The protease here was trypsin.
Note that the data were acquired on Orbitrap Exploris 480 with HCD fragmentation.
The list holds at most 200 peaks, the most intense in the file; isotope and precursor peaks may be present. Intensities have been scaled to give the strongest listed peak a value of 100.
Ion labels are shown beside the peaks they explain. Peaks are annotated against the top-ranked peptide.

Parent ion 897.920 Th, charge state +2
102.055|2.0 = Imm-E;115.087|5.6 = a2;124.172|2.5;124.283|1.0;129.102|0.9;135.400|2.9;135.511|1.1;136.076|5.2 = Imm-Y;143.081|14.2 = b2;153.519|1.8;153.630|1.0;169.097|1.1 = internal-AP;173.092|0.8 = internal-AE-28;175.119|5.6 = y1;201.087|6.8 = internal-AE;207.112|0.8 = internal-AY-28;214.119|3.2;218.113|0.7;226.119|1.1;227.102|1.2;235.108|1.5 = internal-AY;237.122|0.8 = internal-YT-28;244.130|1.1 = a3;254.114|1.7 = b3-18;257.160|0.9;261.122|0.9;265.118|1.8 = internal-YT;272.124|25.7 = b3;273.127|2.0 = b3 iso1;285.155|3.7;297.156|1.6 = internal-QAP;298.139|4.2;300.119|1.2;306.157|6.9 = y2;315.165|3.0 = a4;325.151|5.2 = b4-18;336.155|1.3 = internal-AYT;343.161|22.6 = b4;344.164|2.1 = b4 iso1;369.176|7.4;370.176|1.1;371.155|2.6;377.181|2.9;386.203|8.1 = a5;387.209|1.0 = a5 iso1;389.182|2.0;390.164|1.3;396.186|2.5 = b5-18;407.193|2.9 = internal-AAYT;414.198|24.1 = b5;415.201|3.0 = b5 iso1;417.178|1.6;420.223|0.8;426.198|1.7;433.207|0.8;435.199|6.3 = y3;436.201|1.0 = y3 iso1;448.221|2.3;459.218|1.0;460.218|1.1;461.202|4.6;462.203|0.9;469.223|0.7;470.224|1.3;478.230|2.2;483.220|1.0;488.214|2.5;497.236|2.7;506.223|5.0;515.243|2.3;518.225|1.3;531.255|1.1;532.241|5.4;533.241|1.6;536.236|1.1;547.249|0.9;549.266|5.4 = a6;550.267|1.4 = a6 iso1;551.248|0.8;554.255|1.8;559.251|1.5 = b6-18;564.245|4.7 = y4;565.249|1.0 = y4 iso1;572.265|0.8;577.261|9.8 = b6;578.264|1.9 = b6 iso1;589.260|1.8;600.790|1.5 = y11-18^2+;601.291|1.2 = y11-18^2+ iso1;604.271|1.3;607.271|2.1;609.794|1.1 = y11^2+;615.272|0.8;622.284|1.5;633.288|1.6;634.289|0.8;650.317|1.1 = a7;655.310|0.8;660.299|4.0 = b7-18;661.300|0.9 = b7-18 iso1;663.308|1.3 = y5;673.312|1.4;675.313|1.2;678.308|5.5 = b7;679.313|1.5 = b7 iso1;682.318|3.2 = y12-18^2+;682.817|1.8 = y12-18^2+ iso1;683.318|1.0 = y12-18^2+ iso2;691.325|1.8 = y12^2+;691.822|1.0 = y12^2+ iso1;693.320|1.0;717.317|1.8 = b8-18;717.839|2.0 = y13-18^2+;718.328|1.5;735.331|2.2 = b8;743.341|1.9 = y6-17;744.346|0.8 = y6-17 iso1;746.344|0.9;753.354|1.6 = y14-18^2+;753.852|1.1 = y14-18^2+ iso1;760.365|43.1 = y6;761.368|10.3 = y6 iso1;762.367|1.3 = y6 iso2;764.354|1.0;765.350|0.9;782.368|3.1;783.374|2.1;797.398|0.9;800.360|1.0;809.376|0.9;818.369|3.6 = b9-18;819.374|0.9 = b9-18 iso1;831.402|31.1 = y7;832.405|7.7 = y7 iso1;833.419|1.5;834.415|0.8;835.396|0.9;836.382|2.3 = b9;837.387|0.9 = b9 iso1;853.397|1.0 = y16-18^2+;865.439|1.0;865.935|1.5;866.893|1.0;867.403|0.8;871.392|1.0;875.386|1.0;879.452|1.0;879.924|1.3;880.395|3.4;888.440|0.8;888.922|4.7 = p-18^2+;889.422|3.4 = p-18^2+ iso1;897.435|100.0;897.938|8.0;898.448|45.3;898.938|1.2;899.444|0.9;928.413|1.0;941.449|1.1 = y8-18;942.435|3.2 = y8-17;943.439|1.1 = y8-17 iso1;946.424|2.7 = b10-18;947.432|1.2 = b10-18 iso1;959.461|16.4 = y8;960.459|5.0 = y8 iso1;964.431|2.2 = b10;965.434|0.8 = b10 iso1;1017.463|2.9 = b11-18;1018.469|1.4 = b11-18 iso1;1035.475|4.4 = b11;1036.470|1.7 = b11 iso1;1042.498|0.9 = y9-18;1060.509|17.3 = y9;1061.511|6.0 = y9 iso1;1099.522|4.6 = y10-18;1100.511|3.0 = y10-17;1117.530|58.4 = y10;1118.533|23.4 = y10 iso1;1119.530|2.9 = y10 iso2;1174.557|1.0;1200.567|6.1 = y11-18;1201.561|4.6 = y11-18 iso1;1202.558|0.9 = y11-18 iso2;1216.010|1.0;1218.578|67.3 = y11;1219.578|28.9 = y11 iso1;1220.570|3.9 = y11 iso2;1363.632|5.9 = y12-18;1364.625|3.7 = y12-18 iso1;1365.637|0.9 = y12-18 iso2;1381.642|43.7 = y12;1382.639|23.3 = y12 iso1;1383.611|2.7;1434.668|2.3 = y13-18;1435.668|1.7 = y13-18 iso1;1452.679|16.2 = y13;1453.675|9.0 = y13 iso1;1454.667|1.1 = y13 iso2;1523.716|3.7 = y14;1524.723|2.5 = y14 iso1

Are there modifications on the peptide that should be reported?
No, none to report.

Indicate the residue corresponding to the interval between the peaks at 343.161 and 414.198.
Observed difference: 71.037. Matching residue: alanine (A). Residue mass: 71.037.

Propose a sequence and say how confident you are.
AAEAAYTGTQAPVEEMR
Match probability: 0.99